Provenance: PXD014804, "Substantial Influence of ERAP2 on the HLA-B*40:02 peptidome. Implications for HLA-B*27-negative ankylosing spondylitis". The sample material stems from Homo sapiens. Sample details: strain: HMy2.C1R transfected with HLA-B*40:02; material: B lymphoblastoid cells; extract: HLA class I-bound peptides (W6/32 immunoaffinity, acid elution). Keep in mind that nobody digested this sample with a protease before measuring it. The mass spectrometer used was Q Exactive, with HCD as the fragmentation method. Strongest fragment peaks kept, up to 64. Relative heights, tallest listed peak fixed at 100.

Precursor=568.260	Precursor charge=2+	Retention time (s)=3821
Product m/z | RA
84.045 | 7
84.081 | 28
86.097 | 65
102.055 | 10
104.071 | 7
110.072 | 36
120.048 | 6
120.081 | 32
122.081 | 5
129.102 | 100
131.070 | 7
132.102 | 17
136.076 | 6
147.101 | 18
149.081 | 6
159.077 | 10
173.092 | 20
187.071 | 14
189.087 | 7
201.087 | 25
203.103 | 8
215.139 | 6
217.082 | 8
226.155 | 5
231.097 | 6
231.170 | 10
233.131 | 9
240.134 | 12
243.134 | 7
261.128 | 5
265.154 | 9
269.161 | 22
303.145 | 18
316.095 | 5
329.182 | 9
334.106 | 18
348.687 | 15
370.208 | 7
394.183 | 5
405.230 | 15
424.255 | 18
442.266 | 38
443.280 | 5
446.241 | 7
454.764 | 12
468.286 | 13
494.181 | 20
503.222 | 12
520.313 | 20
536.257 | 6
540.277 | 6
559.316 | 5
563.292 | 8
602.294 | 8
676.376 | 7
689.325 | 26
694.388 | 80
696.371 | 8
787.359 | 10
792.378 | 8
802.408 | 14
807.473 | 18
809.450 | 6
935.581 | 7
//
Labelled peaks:
- 303.145: y2+ +HF
- 503.222: y4+ +AE
- 602.294: y5+ +V
- 689.325: y6+ +S
- 802.408: y7+ +L
- 187.071: b2+ +GE
- 334.106: b3+ +M[Oxidation]
- 316.095: b3-H2O+
- 159.077: a2+
- 536.257: precursor-CH4SO++
- 84.045: imm E-H2O
- 86.097: imm L/I
- 102.055: imm E
- 110.072: imm H
- 120.081: imm F
Suggested sequence: GEM[Oxidation]LSVAEHF, 99%
Modifications: oxidation on M3
Chemical formula: C49H74N12O17S
Calculated mass: 1134.5016 Da
Intensity explained: 29%
From protein: T-complex protein 1 subunit gamma (CCT3, P49368)
Residues whose order the peaks leave open: G1-E2, A7-E8, H9-F10
Likely co-fragmented peptide: AEKLPNLTHL/2 at m/z 568.33, with y1+ 132.102, b2+ 201.087, y2+ 269.161, b3+ 329.182, y3+ 370.208, b4+ 442.266, y6+ 694.388, y7+ 807.473